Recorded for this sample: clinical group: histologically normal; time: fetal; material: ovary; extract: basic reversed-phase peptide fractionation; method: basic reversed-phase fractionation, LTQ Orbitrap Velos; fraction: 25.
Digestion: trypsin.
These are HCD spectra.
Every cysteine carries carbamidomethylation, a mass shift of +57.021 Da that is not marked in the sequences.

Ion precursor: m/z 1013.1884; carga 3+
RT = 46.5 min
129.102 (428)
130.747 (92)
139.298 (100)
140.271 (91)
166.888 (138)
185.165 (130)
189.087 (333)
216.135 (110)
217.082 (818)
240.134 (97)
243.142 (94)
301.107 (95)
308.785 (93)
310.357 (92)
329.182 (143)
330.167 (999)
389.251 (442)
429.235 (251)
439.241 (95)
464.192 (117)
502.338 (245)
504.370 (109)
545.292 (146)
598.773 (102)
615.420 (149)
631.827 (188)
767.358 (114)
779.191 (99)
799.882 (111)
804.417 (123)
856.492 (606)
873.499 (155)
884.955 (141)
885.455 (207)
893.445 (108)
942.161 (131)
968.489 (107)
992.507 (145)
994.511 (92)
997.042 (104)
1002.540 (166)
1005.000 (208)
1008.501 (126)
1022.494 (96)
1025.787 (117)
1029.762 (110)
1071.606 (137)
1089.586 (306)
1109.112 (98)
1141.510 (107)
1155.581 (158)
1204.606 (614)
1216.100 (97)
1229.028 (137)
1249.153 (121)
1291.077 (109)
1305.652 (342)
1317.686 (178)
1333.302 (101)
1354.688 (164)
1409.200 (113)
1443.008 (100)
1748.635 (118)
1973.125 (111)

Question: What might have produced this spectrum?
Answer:
  SELVNWYLKEIESEIDSEEELINKK (0.99)

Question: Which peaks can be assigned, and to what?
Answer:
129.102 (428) y1-H2O
130.747 (92) unknown
139.298 (100) unknown
140.271 (91) unknown
166.888 (138) unknown
185.165 (130) unknown
189.087 (333) a2
216.135 (110) unknown
217.082 (818) b2
240.134 (97) unknown
243.142 (94) unknown
301.107 (95) unknown
308.785 (93) unknown
310.357 (92) unknown
329.182 (143) unknown
330.167 (999) b3
389.251 (442) y3
429.235 (251) b4
439.241 (95) unknown
464.192 (117) NWY internal
502.338 (245) y4
504.370 (109) unknown
545.292 (146) y9++
598.773 (102) unknown
615.420 (149) y5
631.827 (188) b10++
767.358 (114) unknown
779.191 (99) unknown
799.882 (111) unknown
804.417 (123) unknown
856.492 (606) unknown
873.499 (155) y7
884.955 (141) unknown
885.455 (207) unknown
893.445 (108) unknown
942.161 (131) unknown
968.489 (107) unknown
992.507 (145) unknown
994.511 (92) unknown
997.042 (104) unknown
1002.540 (166) y8
1005.000 (208) unknown
1008.501 (126) y17-NH3++
1022.494 (96) unknown
1025.787 (117) unknown
1029.762 (110) unknown
1071.606 (137) unknown
1089.586 (306) y9
1109.112 (98) unknown
1141.510 (107) unknown
1155.581 (158) unknown
1204.606 (614) y10
1216.100 (97) unknown
1229.028 (137) unknown
1249.153 (121) unknown
1291.077 (109) unknown
1305.652 (342) unknown
1317.686 (178) y11
1333.302 (101) unknown
1354.688 (164) y22++
1409.200 (113) unknown
1443.008 (100) unknown
1748.635 (118) unknown
1973.125 (111) unknown

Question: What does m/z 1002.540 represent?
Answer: m/z 1002.540 = y8; the last 8 residues (EEELINKK), charge 1+.

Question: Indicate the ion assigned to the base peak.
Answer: Assignment for m/z 330.167: b3, i.e. the first 3 residues (SEL), charge 1+.